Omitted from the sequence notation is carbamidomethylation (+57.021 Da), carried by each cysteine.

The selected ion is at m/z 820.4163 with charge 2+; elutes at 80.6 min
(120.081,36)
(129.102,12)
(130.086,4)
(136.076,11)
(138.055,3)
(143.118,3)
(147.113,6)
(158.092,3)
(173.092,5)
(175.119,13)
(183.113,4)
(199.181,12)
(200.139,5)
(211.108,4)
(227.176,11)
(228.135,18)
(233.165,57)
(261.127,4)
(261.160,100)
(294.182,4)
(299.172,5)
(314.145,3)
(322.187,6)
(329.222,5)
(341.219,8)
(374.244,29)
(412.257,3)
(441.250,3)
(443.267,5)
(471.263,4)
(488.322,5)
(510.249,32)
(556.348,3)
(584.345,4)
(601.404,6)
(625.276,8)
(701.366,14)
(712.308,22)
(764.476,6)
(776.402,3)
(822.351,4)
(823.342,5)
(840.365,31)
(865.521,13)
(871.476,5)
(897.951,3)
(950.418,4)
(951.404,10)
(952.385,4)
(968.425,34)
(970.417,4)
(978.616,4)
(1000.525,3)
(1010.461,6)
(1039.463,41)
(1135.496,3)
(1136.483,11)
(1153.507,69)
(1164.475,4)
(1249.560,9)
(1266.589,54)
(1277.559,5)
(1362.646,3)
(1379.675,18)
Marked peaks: 175.12 = y1+ +R; 322.19 = y2+ +F; 510.25 = y4+ +GM; 625.28 = y5+ +D; 712.31 = y6+ +S; 840.37 = y7+ +Q; 968.43 = y8+ +Q; 1039.46 = y9+ +A; 1153.51 = y10+ +N; 1266.59 = y11+ +L; 1379.68 = y12+ +I; 261.16 = b2+ +FL; 374.24 = b3+ +I; 158.09 = y1-NH3+; 822.35 = y7-H2O+; 823.34 = y7-NH3+; 950.42 = y8-H2O+; 951.40 = y8-NH3+; 1135.50 = y10-H2O+; 1136.48 = y10-NH3+; 1249.56 = y11-NH3+; 1362.65 = y12-NH3+; 584.35 = b5-NH3+; 233.17 = a2+; 199.18 = LI-CO internal; 200.14 = LN-CO internal; 227.18 = LI internal; 228.14 = LN internal; 299.17 = LNA internal; 314.15 = NAQ internal; 341.22 = ILN internal; 412.26 = ILNA internal; 120.08 = imm F
Leading candidate: FLILNAQQSDGMFR [confident]
Mods: none
Chemical formula: C73H114N20O21S
Calculated mass: 1638.8188 Da
Share of listed intensity explained: 80%
Backbone bonds with an ion: 11 of 13
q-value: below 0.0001
Protein match: Complement component c3-1 (C3, F8R8R0)
Observed mass: 1638.818 Da

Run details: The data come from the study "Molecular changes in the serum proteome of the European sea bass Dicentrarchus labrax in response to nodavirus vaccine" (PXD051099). Sample species: Dicentrarchus labrax. The protease used was trypsin. The experiment used Orbitrap Exploris 480 as its mass spectrometer.